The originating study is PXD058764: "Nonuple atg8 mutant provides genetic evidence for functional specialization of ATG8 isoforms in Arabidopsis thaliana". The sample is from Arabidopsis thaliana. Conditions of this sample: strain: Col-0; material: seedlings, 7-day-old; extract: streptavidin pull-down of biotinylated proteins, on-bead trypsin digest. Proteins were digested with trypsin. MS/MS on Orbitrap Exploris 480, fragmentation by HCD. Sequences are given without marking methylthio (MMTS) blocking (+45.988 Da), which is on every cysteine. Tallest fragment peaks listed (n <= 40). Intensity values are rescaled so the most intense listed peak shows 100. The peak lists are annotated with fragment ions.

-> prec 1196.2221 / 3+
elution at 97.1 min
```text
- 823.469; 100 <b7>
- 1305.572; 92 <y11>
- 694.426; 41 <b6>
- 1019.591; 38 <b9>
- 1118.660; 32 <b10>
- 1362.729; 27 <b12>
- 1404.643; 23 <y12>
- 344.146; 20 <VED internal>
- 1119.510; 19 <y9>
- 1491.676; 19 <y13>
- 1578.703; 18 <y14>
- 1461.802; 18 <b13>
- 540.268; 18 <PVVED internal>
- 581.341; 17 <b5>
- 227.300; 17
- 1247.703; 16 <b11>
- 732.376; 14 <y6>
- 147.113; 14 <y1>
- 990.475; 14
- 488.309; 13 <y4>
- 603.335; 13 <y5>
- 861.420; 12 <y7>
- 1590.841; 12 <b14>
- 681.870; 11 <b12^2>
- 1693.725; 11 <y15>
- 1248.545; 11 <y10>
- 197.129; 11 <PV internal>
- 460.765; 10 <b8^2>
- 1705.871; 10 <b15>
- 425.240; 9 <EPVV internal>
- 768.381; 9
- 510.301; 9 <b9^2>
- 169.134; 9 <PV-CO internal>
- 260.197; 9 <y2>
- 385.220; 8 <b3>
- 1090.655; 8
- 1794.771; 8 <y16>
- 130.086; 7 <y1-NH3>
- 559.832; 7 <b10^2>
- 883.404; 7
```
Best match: VREPVIEPVVEDVEDSTDSSVGEEEEEDDLIK, probability 99%
PTMs: none
Molecular formula: C150H240N36O65
Theoretical neutral mass: 3585.6581 Da
Error: -3.8 ppm
Backbone bonds with an ion: 26 of 31
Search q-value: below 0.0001
Neutral mass: 3585.644 Da
Residues whose order the peaks leave open: V1-E3, P4-V5, D29-L30